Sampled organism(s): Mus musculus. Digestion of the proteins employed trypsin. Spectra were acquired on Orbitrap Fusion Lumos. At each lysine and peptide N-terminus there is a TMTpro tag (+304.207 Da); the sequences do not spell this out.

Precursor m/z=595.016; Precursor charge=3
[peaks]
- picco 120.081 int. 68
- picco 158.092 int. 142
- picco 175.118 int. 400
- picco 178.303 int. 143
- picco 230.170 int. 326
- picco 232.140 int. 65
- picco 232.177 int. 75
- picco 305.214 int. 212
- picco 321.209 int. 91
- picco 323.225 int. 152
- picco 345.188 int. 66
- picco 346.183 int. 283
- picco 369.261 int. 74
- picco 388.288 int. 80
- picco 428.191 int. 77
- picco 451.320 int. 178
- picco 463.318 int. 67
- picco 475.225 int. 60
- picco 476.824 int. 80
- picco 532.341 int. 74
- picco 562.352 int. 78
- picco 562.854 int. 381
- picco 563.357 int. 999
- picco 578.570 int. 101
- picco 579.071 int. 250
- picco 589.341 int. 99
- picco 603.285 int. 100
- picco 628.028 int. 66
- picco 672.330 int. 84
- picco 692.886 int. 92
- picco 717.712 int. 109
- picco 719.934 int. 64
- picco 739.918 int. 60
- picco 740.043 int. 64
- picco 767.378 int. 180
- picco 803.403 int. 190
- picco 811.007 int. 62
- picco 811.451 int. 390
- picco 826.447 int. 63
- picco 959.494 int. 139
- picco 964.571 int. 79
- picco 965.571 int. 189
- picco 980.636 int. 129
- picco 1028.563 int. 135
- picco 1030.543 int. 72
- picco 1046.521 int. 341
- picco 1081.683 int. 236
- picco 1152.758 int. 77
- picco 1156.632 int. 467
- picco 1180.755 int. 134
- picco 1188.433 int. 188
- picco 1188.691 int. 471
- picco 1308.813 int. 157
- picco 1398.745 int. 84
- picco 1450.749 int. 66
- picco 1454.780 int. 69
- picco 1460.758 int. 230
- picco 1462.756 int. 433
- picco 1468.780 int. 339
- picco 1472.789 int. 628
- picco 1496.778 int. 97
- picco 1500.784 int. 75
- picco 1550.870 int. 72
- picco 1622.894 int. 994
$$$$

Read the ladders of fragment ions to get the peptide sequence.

The precursor appears at m/z 595.016 with charge 3+; its neutral mass is 1782.026 Da.

y series | from C-terminus | start H2O + H+ (19.018):
y1 175.118: +156.100 = R
y2 232.140: +57.022 = G
y3 346.183: +114.043 = N
y4 475.225: +129.042 = E
y5 603.285: +128.060 = Q
y7 803.403: +200.118 = a mass that would fit L/I + S, or T + V
y(n) 959.494: +156.091 = a mass that would fit R, or G + V
y(n) 1046.521: +87.027 = S
The gap from the last y ion to the whole peptide (MH+) is 736.51, which corresponds to K(+304.21) with the terminal +304.21

b ions: N-terminus first, starting mass one proton (1.007):
b(n) 980.636: +979.629 = an unassigned stretch
b(n) 1081.683: +101.047 = T
b(n) 1180.755: +99.072 = V
b(n) 1308.813: +128.058 = Q

Putting the steps together: KS<gap 156.091>TVQENGR. This is not a full sequence.

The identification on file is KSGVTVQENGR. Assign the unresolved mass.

- GV: calculated 156.090, observed 156.091
Calculated mass 1782.024 Da; observed 1782.026 Da.

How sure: very high
Fragment assignments: 158.092 = y1-NH3, 175.118 = y1, 232.140 = y2, 305.214 = intact tag, 346.183 = y3, 369.261 = b1 2+, 475.225 = y4, 532.341 = b5-H2O 2+, 589.341 = precursor-NH3 3+, 603.285 = y5, 803.403 = y7, 959.494 = y9, 980.636 = b4, 1046.521 = y10, 1081.683 = b5, 1152.758 = a6, 1180.755 = b6, 1308.813 = b7